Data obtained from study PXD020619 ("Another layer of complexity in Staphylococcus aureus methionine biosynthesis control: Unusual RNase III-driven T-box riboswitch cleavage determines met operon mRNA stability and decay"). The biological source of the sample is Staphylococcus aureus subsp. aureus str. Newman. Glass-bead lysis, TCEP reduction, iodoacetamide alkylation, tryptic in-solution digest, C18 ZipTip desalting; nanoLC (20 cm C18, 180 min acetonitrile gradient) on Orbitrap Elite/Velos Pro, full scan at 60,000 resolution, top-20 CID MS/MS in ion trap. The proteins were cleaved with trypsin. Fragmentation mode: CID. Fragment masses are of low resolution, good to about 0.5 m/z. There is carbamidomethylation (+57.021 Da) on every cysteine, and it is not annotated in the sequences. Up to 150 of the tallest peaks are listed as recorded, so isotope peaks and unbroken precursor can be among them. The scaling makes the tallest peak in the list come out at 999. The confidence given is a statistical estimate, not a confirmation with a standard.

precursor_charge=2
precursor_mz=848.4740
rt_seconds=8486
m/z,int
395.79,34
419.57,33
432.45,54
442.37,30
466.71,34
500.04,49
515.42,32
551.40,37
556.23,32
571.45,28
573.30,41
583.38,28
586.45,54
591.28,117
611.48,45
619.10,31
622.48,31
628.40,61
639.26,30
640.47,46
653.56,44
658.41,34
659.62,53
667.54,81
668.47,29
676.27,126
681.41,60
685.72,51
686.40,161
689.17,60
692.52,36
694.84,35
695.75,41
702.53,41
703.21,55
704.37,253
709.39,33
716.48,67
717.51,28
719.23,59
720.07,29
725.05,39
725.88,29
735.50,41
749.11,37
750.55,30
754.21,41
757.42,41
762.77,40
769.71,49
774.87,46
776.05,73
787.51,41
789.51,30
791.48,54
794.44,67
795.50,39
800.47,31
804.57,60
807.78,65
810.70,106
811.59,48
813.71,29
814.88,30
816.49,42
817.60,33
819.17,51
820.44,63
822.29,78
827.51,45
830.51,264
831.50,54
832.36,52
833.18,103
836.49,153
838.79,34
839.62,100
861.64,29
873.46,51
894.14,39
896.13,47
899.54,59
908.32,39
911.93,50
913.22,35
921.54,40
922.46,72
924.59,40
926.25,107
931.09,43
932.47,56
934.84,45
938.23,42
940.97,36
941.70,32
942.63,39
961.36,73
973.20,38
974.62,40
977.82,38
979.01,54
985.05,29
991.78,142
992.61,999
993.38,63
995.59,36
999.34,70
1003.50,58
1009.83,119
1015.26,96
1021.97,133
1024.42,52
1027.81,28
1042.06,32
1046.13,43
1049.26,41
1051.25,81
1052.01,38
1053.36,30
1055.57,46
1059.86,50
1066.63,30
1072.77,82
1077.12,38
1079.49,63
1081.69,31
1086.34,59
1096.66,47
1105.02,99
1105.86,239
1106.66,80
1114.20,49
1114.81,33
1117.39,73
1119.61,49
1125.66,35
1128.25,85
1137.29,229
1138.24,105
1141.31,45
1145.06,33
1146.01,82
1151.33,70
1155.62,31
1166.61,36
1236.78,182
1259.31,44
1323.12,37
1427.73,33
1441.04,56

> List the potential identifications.
GPTGFMIPTIVQWLK(+8)
Reliability: firm

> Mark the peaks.
681.41 is y5; 794.44 is y6; 992.61 is y8; 1105.86 is y9; 1236.78 is y10; 591.28 is b6; 704.37 is b7; 974.62 is y8-H2O; 573.30 is b6-H2O; 686.40 is b7-H2O; 839.62 is parent-H2O^2; 795.50 is y6 13C